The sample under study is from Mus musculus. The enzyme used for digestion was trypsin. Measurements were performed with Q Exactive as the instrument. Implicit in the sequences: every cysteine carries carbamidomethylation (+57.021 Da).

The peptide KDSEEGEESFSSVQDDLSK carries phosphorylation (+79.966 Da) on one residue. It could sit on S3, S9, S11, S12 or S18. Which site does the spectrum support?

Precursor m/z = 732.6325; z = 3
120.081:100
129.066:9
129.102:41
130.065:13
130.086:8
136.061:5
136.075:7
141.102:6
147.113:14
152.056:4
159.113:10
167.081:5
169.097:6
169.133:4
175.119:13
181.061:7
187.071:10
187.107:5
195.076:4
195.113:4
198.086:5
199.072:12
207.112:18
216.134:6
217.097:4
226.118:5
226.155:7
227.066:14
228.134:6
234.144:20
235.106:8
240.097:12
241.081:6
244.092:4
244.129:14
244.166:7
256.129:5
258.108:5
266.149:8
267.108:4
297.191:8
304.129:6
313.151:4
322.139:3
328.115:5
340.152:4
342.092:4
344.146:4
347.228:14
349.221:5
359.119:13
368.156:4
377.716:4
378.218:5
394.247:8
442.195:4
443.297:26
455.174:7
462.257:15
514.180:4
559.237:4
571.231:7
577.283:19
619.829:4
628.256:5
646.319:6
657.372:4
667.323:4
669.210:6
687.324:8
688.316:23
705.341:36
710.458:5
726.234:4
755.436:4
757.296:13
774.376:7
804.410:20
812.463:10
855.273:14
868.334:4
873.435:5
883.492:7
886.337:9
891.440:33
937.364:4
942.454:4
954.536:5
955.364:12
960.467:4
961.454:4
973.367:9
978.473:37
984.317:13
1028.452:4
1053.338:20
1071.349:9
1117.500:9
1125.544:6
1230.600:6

Fits S3, not S9: b5 at 669.210, b7 at 855.273 and b8 at 984.317. S3 fits b7 at 855.273, y9 at 978.473 and b8 at 984.317; the alternative, S11, fails to. The ions b7 at 855.273, y8 at 891.440 and y9 at 978.473 fit S3 and not S12. The residue carrying it is S3: KDS(+79.97)EEGEESFSSVQDDLSK.

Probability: 99%
Ion assignments: [(147.113, "y1"), (234.144, "y2"), (347.228, "y3"), (462.257, "y4"), (577.283, "y5"), (705.341, "y6"), (804.410, "y7"), (891.440, "y8"), (978.473, "y9"), (1125.544, "y10"), (244.129, "b2"), (669.210, "b5"), (726.234, "b6"), (855.273, "b7"), (984.317, "b8"), (1071.349, "b9"), (129.102, "y1-H2O"), (130.086, "y1-NH3"), (687.324, "y6-H2O"), (688.316, "y6-NH3"), (873.435, "y8-H2O"), (960.467, "y9-H2O"), (961.454, "y9-NH3"), (226.118, "b2-H2O"), (313.151, "b3-H3PO4"), (442.195, "b4-H3PO4"), (571.231, "b5-H3PO4"), (628.256, "b6-H3PO4"), (757.296, "b7-H3PO4"), (886.337, "b8-H3PO4"), (973.367, "b9-H3PO4"), (1053.338, "b9-H2O"), (216.134, "a2"), (159.113, "int. SV-CO"), (169.097, "int. SV-H2O"), (187.071, "int. EG"), (187.107, "int. SV"), (207.112, "int. SF-CO"), (217.097, "int. SF-H2O"), (228.134, "int. VQ"), (235.106, "int. SF"), (244.092, "int. QD"), (304.129, "int. SFS-H2O"), (322.139, "int. SFS"), (344.146, "int. DDL"), (359.119, "int. QDD"), (120.081, "imm F")]